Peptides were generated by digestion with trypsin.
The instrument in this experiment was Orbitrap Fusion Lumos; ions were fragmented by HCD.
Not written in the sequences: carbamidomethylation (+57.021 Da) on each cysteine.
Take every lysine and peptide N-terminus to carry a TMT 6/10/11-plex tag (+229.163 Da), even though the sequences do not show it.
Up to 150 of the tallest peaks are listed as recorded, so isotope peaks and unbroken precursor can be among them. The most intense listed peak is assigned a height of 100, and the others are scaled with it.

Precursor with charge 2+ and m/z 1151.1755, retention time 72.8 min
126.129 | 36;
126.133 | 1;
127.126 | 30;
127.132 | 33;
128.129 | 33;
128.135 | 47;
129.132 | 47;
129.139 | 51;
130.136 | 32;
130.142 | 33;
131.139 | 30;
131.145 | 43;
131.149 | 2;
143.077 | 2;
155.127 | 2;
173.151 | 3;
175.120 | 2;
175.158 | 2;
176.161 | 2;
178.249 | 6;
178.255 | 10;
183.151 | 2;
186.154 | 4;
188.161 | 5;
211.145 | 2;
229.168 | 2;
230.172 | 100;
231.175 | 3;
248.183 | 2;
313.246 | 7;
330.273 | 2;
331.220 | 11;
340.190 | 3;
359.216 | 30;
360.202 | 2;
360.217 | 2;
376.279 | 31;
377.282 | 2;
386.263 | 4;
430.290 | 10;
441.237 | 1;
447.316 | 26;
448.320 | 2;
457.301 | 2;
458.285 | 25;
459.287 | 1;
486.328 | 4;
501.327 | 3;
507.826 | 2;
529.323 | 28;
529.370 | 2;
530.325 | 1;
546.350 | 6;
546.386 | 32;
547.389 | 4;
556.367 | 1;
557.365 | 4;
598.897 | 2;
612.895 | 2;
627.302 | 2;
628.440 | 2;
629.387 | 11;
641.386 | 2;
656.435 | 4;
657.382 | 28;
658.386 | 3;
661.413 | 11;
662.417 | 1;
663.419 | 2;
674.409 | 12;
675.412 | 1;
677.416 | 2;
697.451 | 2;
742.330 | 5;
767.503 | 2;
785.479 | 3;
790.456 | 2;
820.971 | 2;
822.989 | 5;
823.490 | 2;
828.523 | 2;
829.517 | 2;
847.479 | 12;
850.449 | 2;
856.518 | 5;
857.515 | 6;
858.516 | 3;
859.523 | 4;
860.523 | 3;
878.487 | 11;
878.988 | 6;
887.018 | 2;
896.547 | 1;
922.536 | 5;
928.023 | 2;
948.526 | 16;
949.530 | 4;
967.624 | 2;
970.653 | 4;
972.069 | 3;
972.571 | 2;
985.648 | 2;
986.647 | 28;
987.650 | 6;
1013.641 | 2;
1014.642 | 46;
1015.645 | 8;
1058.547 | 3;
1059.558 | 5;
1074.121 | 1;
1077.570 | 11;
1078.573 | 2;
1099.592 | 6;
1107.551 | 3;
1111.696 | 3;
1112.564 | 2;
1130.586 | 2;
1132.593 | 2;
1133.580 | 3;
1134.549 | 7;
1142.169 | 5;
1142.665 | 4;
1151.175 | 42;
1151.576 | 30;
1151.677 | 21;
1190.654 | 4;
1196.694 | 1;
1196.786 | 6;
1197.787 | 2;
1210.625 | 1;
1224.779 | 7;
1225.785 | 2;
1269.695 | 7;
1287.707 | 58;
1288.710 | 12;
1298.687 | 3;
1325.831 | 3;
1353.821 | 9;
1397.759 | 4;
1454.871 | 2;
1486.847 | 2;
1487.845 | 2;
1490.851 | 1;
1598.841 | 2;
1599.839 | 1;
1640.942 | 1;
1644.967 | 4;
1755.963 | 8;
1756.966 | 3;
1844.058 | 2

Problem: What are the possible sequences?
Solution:
#1 EVAQKPIETGEDVAK, confident

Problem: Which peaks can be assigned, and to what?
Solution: 376.279 y(1); 447.316 y(2); 546.386 y(3); 661.413 y(4); 790.456 y(5); 847.479 y(6); 948.526 y(7); 1077.570 y(8); 1190.654 y(9); 1287.707 y(10); 1644.967 y(11); 822.989 y(11)++; 887.018 y(12)++; 1844.058 y(13); 922.536 y(13)++; 972.069 y(14)++; 359.216 b(1); 458.285 b(2); 529.323 b(3); 657.382 b(4); 1014.642 b(5); 1111.696 b(6); 1224.779 b(7); 612.895 b(7)++; 1353.821 b(8); 677.416 b(8)++; 1454.871 b(9); 1640.942 b(11); 820.971 b(11)++; 1755.963 b(12); 878.487 b(12)++; 928.023 b(13)++; 1059.558 y(8)-H2O; 1269.695 y(10)-H2O; 331.220 a(1); 430.290 a(2); 501.327 a(3); 629.387 a(4); 986.647 a(5); 1196.786 a(7); 1325.831 a(8); 1142.169 prec-H2O++; 1151.175 prec++; 183.151 PI-CO internal; 211.145 PI internal; 340.190 PIE internal; 441.237 PIET internal; 486.328 QK internal; 557.365 AQK internal; 627.302 PIETGE internal; 656.435 VAQK internal; 697.451 KPIE internal; 230.172 whole tag; 126.129 tag reporter; 126.133 tag reporter; 127.126 tag reporter; 127.132 tag reporter; 128.129 tag reporter; 128.135 tag reporter; 129.132 tag reporter; 129.139 tag reporter; 130.136 tag reporter; 130.142 tag reporter; 131.139 tag reporter; 131.145 tag reporter; 131.149 tag reporter; 231.175 whole tag 13C; 360.217 b(1) 13C; 377.282 y(1) 13C; 448.320 y(2) 13C; 459.287 b(2) 13C; 530.325 b(3) 13C; 547.389 y(3) 13C; 658.386 b(4) 13C; 662.417 y(4) 13C; 823.490 y(11)++ 13C; 878.988 b(12)++ 13C; 949.530 y(7) 13C; 972.571 y(14)++ 13C; 987.650 a(5) 13C; 1015.645 b(5) 13C; 1078.573 y(8) 13C; 1142.665 prec-H2O++ 13C; 1151.677 prec++ 13C; 1197.787 a(7) 13C; 1225.785 b(7) 13C; 1288.710 y(10) 13C; 1756.966 b(12) 13C

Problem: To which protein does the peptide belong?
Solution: Uncharacterized protein (Dhaf_1039, B8FZM5), residues 36 to 50.